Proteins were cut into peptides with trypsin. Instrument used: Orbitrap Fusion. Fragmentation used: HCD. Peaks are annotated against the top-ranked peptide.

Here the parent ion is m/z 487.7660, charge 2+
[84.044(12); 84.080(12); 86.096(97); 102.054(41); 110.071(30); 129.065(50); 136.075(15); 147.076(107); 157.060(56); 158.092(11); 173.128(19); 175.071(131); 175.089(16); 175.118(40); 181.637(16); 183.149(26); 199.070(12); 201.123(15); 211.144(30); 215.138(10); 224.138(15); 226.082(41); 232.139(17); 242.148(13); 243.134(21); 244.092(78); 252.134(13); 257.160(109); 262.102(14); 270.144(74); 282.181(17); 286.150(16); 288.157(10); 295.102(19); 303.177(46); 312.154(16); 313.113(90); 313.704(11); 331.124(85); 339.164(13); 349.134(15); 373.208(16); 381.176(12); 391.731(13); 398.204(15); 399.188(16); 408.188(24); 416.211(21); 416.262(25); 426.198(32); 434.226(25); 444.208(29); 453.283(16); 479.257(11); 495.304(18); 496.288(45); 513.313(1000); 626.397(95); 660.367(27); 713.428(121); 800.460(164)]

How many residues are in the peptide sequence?
A total of 10 residues.

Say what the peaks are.
m/z 175.118: y1 +R
m/z 232.139: y2 +G
m/z 303.177: y3 +A
m/z 416.262: y4 +L
m/z 513.313: y5 +P
m/z 257.160: y5^2
m/z 626.397: y6 +L
m/z 313.704: y6^2
m/z 713.428: y7 +S
m/z 800.460: y8 +S
m/z 175.071: b2 +SS
m/z 262.102: b3 +S
m/z 349.134: b4 +S
m/z 158.092: y1-NH3
m/z 286.150: y3-NH3
m/z 496.288: y5-NH3
m/z 391.731: y8-H2O^2
m/z 157.060: b2-H2O
m/z 244.092: b3-H2O
m/z 331.124: b4-H2O
m/z 444.208: b5-H2O
m/z 147.076: a2
m/z 479.257: parent-NH3^2
m/z 129.065: internal AG
m/z 173.128: internal SL-CO
m/z 183.149: internal LP-CO
m/z 201.123: internal SL
m/z 211.144: internal LP
m/z 242.148: internal LAG
m/z 282.181: internal PLA
m/z 86.096: immonium L/I

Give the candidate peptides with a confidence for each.
SSSSLPLAGR
ID confidence: 99%
Could also be: nothing close

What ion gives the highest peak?
m/z 513.313 is assigned as y5, that is, the last 5 residues (PLAGR), charge 1+.

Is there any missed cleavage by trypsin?
No site was missed.

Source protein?
(thale cress) hypothetical protein (AT9943_LOCUS15448, A0A7G2EWV0), residues 7 to 16 (shared; other genes: 3).